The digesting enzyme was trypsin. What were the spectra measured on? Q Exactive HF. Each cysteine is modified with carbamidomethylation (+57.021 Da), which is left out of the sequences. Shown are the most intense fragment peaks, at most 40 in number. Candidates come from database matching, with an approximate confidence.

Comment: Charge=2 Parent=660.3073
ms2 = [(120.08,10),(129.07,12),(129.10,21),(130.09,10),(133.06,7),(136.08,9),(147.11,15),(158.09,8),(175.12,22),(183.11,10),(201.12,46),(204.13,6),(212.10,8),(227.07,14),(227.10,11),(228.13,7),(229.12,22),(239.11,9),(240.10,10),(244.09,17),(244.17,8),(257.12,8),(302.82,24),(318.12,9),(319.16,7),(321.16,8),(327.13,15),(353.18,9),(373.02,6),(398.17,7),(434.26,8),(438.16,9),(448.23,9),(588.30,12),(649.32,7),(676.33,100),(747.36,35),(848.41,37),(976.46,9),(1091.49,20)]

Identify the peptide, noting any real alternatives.
- VEDQTAPMLCR | high, 99%

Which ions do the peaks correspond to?
y1-NH3	158.09
y1	175.12
a2	201.12
b2	229.12
int. DQ	244.09
y2-NH3	318.12
y3	448.23
y5	676.33
y6	747.36
y7	848.41
y8	976.46
y9	1091.49

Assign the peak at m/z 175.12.
The ion y1 gives the peak at m/z 175.12; it corresponds to the last residue (R), charge 1+.